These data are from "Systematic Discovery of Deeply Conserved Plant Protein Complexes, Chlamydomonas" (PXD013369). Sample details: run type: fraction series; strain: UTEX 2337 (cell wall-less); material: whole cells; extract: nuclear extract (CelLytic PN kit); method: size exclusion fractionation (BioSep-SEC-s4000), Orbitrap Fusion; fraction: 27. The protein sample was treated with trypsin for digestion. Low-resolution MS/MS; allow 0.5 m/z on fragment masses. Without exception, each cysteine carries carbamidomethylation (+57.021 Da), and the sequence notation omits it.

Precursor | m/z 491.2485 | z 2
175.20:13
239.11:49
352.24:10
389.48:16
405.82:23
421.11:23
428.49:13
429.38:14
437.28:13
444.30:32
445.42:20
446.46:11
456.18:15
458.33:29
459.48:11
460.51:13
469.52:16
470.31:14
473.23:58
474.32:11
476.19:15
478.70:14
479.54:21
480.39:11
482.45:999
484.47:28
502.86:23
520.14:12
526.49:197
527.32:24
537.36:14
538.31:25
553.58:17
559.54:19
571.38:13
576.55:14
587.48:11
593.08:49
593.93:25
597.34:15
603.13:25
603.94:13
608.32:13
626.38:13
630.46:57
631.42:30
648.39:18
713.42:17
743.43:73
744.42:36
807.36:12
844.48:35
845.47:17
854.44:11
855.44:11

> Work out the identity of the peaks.
prec-H2O(2+)	482.45
y6	743.43
y5	630.46
b2	239.11
y6+i	744.42
y7	844.48
y4	444.30
y5+i	631.42
b4	538.31
y7+i	845.47

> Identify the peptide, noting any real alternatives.
HTIWPGDR [confident]

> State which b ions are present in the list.
b2 and b4.

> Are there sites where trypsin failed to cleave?
Missed sites: 0.

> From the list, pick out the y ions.
y4, y5, y6 and y7.